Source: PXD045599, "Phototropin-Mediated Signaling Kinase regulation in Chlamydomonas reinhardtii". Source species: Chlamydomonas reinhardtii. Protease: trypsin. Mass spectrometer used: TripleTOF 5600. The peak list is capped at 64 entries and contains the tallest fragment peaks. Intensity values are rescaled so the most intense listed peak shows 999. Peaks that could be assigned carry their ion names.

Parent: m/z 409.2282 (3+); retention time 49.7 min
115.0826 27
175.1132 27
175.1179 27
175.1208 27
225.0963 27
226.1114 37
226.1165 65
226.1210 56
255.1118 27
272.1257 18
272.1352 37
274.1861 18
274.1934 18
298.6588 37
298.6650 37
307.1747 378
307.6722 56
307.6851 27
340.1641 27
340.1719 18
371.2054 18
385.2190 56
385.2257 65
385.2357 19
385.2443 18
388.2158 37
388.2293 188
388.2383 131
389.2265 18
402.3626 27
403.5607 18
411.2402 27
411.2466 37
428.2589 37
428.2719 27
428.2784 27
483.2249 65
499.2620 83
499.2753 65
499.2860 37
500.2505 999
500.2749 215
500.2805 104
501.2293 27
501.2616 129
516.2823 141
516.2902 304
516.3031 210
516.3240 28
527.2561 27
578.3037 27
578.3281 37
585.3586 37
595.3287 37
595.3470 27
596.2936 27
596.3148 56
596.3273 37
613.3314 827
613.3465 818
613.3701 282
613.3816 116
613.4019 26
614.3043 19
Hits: not identified
Neutral mass: 1224.663 Da